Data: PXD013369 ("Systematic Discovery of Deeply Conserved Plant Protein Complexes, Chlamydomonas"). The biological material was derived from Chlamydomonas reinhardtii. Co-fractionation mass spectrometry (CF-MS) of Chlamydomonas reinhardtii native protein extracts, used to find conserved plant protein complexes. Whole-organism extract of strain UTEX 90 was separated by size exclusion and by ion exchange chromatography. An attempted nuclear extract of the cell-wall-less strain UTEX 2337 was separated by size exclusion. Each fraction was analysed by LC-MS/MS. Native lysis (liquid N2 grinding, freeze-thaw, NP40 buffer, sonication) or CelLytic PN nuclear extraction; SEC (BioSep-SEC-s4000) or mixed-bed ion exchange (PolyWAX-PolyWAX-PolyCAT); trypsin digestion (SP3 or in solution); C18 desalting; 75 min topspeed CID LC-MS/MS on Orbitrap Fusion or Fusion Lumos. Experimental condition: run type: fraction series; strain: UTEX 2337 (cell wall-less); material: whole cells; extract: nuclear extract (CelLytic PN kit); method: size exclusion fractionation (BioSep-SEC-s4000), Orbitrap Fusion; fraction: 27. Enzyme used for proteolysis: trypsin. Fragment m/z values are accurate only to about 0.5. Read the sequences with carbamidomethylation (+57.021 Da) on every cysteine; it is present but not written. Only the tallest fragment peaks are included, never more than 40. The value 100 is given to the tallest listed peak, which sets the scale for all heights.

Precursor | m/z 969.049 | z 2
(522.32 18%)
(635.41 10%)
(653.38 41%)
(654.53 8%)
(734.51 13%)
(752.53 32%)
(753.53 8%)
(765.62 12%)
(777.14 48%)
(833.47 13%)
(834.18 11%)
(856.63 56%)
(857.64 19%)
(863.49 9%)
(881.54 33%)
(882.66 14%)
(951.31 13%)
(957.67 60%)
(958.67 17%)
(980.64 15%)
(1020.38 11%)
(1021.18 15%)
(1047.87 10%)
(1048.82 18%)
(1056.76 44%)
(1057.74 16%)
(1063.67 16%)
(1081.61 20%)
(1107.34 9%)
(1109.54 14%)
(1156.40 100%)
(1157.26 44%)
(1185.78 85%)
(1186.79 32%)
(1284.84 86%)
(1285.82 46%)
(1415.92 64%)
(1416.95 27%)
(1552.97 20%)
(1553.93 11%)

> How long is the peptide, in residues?
Its length is 18 residues.

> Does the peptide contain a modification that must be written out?
None to report.

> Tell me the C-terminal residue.
Arginine, symbol R.

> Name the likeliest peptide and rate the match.
  ATVLHMVEVTPVLASTLR, probability 99%

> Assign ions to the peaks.
y12 1284.84, y11 1185.78, y13 1415.92, y9 957.67, y8 856.63, y14 2+ 777.14, y12 M+1 1285.82, y10 1056.76, b6 653.38, b8 881.54, b7 752.53, y11 M+1 1186.79, y13 M+1 1416.95, y14 1552.97, b10 1081.61, y8 M+1 857.64, b5 522.32, y9 M+1 958.67, b10-H2O 1063.67, y10 M+1 1057.74, b9 980.64, b8 M+1 882.66, y15 2+ 833.47, b7-H2O 734.51, y14 M+1 1553.93, b6-H2O 635.41, b8-H2O 863.49, b6 M+1 654.53, b7 M+1 753.53